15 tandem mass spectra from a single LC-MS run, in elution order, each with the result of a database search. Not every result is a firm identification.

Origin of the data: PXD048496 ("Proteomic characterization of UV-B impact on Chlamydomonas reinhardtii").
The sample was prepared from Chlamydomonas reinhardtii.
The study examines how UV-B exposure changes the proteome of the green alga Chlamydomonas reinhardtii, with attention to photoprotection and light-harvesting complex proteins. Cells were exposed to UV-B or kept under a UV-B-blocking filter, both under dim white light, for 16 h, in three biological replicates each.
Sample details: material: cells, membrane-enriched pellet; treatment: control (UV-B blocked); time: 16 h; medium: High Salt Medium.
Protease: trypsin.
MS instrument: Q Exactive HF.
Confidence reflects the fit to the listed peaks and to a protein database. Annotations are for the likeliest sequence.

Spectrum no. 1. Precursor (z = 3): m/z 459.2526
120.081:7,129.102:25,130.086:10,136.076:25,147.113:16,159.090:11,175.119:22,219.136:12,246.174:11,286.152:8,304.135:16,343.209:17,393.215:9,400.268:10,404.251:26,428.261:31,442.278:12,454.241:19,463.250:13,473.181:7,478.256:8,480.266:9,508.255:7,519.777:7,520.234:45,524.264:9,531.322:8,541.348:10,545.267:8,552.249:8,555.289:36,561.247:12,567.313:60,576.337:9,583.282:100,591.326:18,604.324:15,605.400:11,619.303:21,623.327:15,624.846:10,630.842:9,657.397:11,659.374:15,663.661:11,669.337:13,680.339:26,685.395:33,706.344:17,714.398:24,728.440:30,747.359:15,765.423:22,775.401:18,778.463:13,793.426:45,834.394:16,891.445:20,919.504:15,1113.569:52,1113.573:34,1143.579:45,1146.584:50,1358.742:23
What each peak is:
  175.119 y1 +R
  520.234 y4 +DTE
  619.303 y5 +V
  747.359 y7 +GA
  834.394 y8 +S
  428.261 b4
  541.348 b5 +L
  685.395 b7 +SG
  343.209 b7^2
  286.152 y2-18
  1113.573 y11-18
  400.268 a4
Likeliest peptide: RSAILSGAVDTER at M+1
How sure: 0.99
Formula: C56H99N19O21
Theoretical neutral mass: 1373.7263 Da
Protein: RRM domain-containing protein (CHLRE_16g659150v5, A0A2K3CTF1)

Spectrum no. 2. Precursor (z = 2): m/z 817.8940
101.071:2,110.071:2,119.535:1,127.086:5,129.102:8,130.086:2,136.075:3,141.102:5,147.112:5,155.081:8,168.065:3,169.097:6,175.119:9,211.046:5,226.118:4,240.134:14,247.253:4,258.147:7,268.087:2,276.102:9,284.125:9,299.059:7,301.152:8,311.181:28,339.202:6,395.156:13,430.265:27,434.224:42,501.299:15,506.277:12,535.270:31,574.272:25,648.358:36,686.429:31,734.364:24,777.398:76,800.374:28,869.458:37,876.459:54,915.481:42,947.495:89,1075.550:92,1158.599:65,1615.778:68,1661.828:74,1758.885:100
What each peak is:
  147.112 y1 +K
  434.224 y4 +GTE
  535.270 y5 +T
  648.358 y6 +L
  777.398 y7 +E
  876.459 y8 +V
  947.495 y9 +A
  1075.550 y10 +Q
  155.081 b2 +GP
  284.125 b3 +E
  129.102 y1-18
  130.086 y1-17
  258.147 y2-18
  1158.599 y11-64
  395.156 b4-17
  127.086 a2
  276.102 int. QM(ox)
  101.071 imm. Q
Likeliest peptide: GPEQM(ox)QAVELTGTEK at M+1
How sure: 0.99
Formula: C67H112N18O27S
Theoretical neutral mass: 1632.7665 Da
Protein: K Homology domain-containing protein (CHLRE_02g144500v5, A0A2K3E3U2)

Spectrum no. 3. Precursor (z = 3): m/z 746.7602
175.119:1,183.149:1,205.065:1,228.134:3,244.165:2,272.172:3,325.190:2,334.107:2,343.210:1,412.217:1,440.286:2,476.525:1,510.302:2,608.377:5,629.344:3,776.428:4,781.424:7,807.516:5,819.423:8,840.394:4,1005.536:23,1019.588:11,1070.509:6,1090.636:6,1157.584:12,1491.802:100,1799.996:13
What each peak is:
  244.165 y2 +PK
  440.286 y4 +PV
  608.377 y6 +PA
  807.516 y8 +AK
  1019.588 y10 +PD
  510.302 y10^2
  1090.636 y11 +A
  1799.996 y18
  228.134 b2 +LN
  325.190 b3 +P
  412.217 int. PDAK
Likeliest peptide: LNPIPAGKDQLAPDAKPAPVPK at M+1
How sure: 0.90
Formula: C102H169N27O29
Theoretical neutral mass: 2236.2580 Da
Protein: methionine synthase (CHLRE_06g250902v5, A0A2K3DLZ7)

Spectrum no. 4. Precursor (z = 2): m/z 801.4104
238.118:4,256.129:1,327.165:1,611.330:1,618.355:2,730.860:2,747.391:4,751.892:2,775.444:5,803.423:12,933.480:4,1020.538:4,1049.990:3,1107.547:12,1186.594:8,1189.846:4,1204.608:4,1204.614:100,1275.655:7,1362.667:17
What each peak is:
  618.355 y6
  747.391 y7 +E
  1020.538 y10 +SSV
  1107.547 y11 +S
  1204.614 y12 +P
  1275.655 y13 +A
  1362.667 y14 +S
  327.165 b4
  1186.594 y12-18
  238.118 int. APS-18
  256.129 int. APS
Likeliest peptide: AAPSAPSSSVESISGVR
How sure: 0.90
Formula: C66H112N20O26
Theoretical neutral mass: 1600.8057 Da
Protein: Phosphoribosylaminoimidazole-succinocarboxamide synthase, chloroplastic (CHLRE_03g202113v5, A8JBQ5)
Peptide ends: one end was not made by the enzyme

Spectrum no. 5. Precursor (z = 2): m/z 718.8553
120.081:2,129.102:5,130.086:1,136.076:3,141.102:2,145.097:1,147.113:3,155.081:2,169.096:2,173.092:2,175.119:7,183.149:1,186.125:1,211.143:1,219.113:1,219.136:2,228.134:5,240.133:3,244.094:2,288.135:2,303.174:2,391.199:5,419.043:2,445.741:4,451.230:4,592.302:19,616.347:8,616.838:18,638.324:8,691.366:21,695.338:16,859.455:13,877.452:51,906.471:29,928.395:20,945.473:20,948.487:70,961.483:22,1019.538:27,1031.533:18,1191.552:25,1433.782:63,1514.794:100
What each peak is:
  175.119 y1 +R
  592.302 y6
  691.366 y7 +V
  877.452 y8 +W
  948.487 y9 +A
  1019.538 y10 +A
  173.092 b2 +AT
  155.081 b2-18
  145.097 a2
  244.094 int. AGD
Likeliest peptide: ATAGDAAWVSATSAR at M+2
How sure: 0.99
Formula: C60H95N19O22
Theoretical neutral mass: 1433.6899 Da
Protein: thiamine phosphate synthase (CHLRE_08g365600v5, A0A2K3DGU0)

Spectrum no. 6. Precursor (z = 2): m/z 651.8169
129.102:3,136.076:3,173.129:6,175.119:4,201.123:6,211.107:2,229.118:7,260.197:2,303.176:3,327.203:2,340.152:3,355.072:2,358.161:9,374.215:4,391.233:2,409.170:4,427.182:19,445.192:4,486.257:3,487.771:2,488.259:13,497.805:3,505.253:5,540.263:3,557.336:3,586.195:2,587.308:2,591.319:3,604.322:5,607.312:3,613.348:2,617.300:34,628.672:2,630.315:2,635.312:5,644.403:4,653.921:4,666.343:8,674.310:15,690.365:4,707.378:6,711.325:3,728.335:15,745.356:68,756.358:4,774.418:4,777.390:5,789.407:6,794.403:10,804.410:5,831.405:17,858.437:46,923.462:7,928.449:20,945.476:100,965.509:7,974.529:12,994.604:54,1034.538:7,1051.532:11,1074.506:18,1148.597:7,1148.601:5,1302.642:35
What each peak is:
  175.119 y1 +R
  303.176 y2 +Q
  374.215 y3 +A
  488.259 y4 +N
  617.300 y5 +E
  745.356 y6 +Q
  858.437 y7 +L
  945.476 y8 +S
  1074.506 y9 +E
  229.118 b2 +(fo)-SL
  358.161 b3 +E
  445.192 b4 +S
  728.335 y6-17
  928.449 y8-17
  211.107 b2-18
  340.152 b3-18
  427.182 b4-18
  540.263 b5-18
  201.123 a2
Likeliest peptide: (fo)-SLESLQENAQR
How sure: 0.85
Formula: C52H87N17O22
Theoretical neutral mass: 1301.6212 Da
Protein: 60S ribosomal protein L13 (CHLRE_14g630100v5, A8IUV7)

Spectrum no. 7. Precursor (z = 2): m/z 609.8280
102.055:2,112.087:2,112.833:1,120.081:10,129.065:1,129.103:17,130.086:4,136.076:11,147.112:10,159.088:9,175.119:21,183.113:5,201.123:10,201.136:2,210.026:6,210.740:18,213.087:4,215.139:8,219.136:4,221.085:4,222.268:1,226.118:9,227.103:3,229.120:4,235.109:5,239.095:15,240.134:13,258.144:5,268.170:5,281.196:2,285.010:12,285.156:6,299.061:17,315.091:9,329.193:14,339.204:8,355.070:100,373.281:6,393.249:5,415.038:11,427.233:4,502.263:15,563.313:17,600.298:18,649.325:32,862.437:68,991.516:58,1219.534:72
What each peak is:
  175.119 y1 +R
  502.263 y4 +PT(fo)T
  649.325 y5 +F
  862.437 y7 +NV
  201.123 b2 +VT
  258.144 b3 +G
  183.113 b2-18
  240.134 b3-18
  339.204 b4-18
  112.087 imm. R-17
  120.081 imm. F
Likeliest peptide: VTGVNVFPT(fo)TR
How sure: 0.45
Also possible: VTGVNVFPTT(fo)R (confidence 0.45)
Protein: Flagellar associated protein (CHLRE_02g081050v5, A0A2K3E0J7)

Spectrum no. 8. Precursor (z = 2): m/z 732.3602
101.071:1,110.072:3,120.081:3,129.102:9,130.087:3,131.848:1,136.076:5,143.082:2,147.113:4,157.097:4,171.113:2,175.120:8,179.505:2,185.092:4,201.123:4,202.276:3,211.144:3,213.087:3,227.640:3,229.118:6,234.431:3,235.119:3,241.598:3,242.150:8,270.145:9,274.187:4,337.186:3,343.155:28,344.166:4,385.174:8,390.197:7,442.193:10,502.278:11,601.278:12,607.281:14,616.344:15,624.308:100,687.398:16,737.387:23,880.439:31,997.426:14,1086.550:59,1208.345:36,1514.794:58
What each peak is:
  147.113 y1 +K
  390.197 y3 +NE
  624.308 y5 +PH
  737.387 y6 +I
  270.145 b3 +(fo)-GAL
  385.174 b4 +D
  442.193 b5 +G
  129.102 y1-18
  130.087 y1-17
  607.281 y5-17
  242.150 a3
  110.072 imm. H
Likeliest peptide: (fo)-GALDGGLDIPHNEK
How sure: 0.80

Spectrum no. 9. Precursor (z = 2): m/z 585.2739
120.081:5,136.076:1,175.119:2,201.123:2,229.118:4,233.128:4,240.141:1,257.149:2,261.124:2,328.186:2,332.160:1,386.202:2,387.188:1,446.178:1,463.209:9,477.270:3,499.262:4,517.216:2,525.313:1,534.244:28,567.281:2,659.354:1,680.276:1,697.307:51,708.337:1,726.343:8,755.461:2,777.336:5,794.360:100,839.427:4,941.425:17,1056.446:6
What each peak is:
  175.119 y1 +R
  463.209 y4 +GC(cam)A
  534.244 y5 +A
  697.307 y6 +Y
  794.360 y7 +P
  941.425 y8 +F
  1056.446 y9 +D
  229.118 b2 +LD
  446.178 y4-17
  517.216 y5-17
  680.276 y6-17
  777.336 y7-17
  201.123 a2
  233.128 int. PY-28
  261.124 int. PY
  332.160 int. PYA
  120.081 imm. F
  136.076 imm. Y
Likeliest peptide: LDFPYAGC(cam)AR
How sure: 0.99
Formula: C52H76N14O15S
Theoretical neutral mass: 1168.5335 Da
Peptide ends: one end was not made by the enzyme

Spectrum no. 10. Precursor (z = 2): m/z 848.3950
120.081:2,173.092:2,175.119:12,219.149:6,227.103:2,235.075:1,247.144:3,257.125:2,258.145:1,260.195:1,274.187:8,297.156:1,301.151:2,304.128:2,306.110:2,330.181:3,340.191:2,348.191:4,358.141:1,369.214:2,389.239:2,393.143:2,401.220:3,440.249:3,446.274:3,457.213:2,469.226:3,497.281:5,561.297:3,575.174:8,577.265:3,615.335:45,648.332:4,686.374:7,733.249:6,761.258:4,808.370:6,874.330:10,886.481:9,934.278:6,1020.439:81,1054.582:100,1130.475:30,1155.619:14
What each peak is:
  260.195 y2 +IK
  446.274 y3 +W
  561.297 y4 +D
  648.332 y5 +S
  808.370 y6 +C(cam)
  1020.439 y8 +PD
  247.144 b2 +FV
  348.191 b3 +T
  1130.475 y9-18
  330.181 b3-18
  401.220 b4-18
  219.149 a2
  301.151 int. TAQ
  575.174 int. PDC(cam)SD
  120.081 imm. F
Likeliest peptide: FVTAQQPDC(cam)SDWIK at M+1
How sure: 0.98
Formula: C75H111N19O24S
Theoretical neutral mass: 1693.7770 Da
Protein: Glucose-6-phosphate 1-epimerase (CHLRE_05g234651v5, A0A2K3DSM7)

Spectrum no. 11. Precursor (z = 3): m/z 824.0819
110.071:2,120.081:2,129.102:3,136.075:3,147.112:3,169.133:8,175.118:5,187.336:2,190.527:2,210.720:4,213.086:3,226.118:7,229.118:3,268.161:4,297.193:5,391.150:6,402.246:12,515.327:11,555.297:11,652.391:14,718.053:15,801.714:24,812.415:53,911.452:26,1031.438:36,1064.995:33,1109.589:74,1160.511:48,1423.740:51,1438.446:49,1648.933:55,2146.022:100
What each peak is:
  175.118 y1 +R
  402.246 y4 +GLG
  515.327 y5 +I
  652.391 y6 +H
  812.415 y7 +C(cam)
  1109.589 y10 +PTV
  555.297 y10^2
  226.118 b3 +AGP
  1160.511 b12
  110.071 imm. H
Likeliest peptide: AGPVPDGHLNSDLSPTVC(cam)HIGLGR at M+1
How sure: 0.90
Formula: C105H169N33O34S
Theoretical neutral mass: 2468.2230 Da
Protein: glutaredoxin-dependent peroxiredoxin (CHLRE_02g080900v5, A8I7V2)

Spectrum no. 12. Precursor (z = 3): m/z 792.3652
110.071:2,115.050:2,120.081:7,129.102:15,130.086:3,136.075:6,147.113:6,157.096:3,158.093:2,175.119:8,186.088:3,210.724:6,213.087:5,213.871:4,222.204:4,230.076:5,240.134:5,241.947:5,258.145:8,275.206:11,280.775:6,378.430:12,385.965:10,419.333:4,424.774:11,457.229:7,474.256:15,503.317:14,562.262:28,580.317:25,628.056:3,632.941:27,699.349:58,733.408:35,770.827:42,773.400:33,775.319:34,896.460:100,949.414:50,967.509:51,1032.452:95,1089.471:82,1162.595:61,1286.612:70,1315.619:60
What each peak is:
  147.113 y1 +K
  275.206 y2 +K
  503.317 y4 +VE
  733.408 y6 +TE
  896.460 y7 +Y
  967.509 y8 +A
  115.050 b2 +GG
  230.076 b3 +D
  129.102 y1-18
  130.086 y1-17
  120.081 imm. F
  136.075 imm. Y
Likeliest peptide: GGDGDEAEAKEFAEAYTEVEKK at M+2
How sure: 0.90
Formula: C101H153N25O41
Theoretical neutral mass: 2372.0656 Da

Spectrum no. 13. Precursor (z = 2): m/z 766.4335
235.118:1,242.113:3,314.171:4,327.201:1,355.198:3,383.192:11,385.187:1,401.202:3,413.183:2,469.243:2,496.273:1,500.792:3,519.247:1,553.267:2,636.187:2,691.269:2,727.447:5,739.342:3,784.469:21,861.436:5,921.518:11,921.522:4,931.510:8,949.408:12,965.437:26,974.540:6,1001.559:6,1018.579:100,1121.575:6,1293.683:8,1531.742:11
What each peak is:
  727.447 y7
  784.469 y8 +G
  921.522 y9 +H
  1018.579 y10 +P
  314.171 b3 +(fo)-SVV
  401.202 b4 +S
  1001.559 y10-17
  500.792 y10-18^2
  383.192 b4-18
  496.273 b5-18
  235.118 int. PH
  242.113 int. GPS
  355.198 int. GPSI
Likeliest peptide: (fo)-SVVSIPHGPSIIAAR
How sure: 0.35

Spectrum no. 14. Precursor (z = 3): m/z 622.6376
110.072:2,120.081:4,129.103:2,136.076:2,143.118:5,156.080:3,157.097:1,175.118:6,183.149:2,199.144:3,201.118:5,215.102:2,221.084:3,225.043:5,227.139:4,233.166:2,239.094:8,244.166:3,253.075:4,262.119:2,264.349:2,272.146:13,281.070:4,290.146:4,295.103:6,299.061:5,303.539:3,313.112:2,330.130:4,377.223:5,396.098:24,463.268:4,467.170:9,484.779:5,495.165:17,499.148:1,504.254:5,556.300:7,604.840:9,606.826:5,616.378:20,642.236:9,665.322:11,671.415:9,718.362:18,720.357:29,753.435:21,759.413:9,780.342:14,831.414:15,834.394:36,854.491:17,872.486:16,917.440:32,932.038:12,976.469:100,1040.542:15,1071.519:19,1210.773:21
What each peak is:
  175.118 y1 +R
  616.378 y5
  753.435 y6 +H
  377.223 y6^2
  854.491 y7 +T
  463.268 y8^2 +A
  1040.542 y9 +D
  556.300 y10^2 +A
  281.070 b2 +C(pyrocam)H
  396.098 b3 +D
  495.165 b4 +V
  642.236 b5 +F
  253.075 a2
  467.170 a4
  110.072 imm. H
  120.081 imm. F
Likeliest peptide: C(pyrocam)HDVFLADATHNLITR
How sure: 0.75

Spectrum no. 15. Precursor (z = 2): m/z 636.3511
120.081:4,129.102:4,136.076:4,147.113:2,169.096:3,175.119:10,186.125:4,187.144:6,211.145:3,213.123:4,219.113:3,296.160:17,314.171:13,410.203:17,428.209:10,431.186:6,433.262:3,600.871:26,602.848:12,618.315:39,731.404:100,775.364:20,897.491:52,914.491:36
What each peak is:
  175.119 y1 +R
  618.315 y6
  731.404 y7 +L
  213.123 b2 +(fo)-LA
  314.171 b3 +T
  428.209 b4 +N
  296.160 b3-18
  410.203 b4-18
Likeliest peptide: (fo)-LATNILAAEATR
How sure: 0.90
Formula: C54H94N16O19
Theoretical neutral mass: 1270.6881 Da
Protein: Uncharacterized protein (CHLRE_06g298350v5, A8IP37)